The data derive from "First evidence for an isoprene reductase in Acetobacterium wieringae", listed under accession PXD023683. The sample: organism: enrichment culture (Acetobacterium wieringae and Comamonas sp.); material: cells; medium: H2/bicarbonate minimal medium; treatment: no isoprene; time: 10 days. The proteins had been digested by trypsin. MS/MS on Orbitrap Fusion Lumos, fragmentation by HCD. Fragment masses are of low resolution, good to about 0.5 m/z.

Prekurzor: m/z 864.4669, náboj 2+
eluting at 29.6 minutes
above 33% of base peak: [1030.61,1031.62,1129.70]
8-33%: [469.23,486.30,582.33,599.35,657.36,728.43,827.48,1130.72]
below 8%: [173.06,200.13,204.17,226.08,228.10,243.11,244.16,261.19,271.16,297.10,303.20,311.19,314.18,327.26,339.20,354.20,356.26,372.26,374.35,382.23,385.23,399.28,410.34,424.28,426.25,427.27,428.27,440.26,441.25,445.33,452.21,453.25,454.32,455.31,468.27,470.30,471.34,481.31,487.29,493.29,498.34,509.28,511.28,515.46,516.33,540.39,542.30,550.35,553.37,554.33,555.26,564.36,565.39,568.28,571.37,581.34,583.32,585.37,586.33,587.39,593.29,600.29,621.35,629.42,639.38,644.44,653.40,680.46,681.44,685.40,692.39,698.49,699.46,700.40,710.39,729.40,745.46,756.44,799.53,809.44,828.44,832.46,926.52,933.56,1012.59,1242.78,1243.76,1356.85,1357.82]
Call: TAAQNIVPTSTGAAAAVGK
How sure: 99%
Next best: none
Modifications: none | Chemical formula: C73H126N22O26 | Explained intensity: 67% | Bonds covered: 16 of 18 | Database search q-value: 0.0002 | Residues whose order the peaks leave open: T1-A2, G18-K19
Peaks accounted for:
mz,ion
173.06,b2
204.17,y2
226.08,b3-H2O
244.16,b3
303.20,y3
354.20,b4-H2O
356.26,y4-H2O
372.26,b4
374.35,y4
445.33,y5
468.27,b5-H2O
469.23,b5-NH3
470.30,b5-NH3 13C
486.30,b5
487.29,b5 13C
498.34,y6-H2O
516.33,y6
571.37,a6
581.34,b6-H2O
582.33,b6-NH3
583.32,b6-NH3 13C
587.39,y7
599.35,b6
600.29,b6 13C
644.44,y8
680.46,b7-H2O
681.44,b7-NH3
698.49,b7
699.46,b7 13C
728.43,y9-NH3
729.40,y9-NH3 13C
745.46,y9
832.46,y10
933.56,y11
1012.59,y12-H2O
1030.61,y12
1031.62,y12 13C
1129.70,y13
1130.72,y13 13C
1242.78,y14
1243.76,y14 13C
1356.85,y15
1357.82,y15 13C